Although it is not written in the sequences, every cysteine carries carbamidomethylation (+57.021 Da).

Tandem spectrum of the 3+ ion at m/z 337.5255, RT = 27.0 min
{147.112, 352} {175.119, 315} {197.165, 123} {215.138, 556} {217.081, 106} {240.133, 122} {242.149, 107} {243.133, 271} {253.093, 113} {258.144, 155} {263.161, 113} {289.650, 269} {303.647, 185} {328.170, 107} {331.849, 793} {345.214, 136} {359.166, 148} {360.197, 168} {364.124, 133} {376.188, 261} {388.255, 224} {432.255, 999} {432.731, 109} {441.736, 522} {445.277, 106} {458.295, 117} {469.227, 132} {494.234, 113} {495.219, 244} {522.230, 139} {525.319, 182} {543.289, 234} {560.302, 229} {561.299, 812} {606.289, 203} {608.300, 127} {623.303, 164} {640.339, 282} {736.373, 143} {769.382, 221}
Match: KLEDHLQK, probability 0.99
Molecular formula: C44H75N13O14; Theoretical neutral mass: 1009.5556 Da; Error: -1.0 ppm; Share of listed intensity explained: 50%; Bond coverage: 6 of 7; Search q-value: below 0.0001; Protein match: Protein Hook homolog 2 (Hook2, Q7TMK6); Location: 540-547; Taxon: Mus musculus; Order taken from the database: L6-Q7
Assigned peaks: y_1 147.112; int LE-CO 215.138; int LQ 242.149; int LE 243.133; int DH 253.093; y_2-NH3 258.144; y_4^2 263.161; b_5-NH3^2 303.647; precursor-NH3^3 331.849; y_6-H2O^2 376.188; y_3 388.255; b_7^2 432.731; y_7^2 441.736; b_4-NH3 469.227; int DHLQ 494.234; int LEDH 495.219; b_5-NH3 606.289; y_5 640.339; y_6 769.382

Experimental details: Sample organism: Mus musculus. Sample details: strain: Pkd1 flox/flox; Pax8rtTA; TetOCre; material: primary kidney cell culture; extract: anti-Anks3 immunoprecipitate, 75 kDa gel band. The protease used was trypsin. The mass spectrometer was Q Exactive Plus.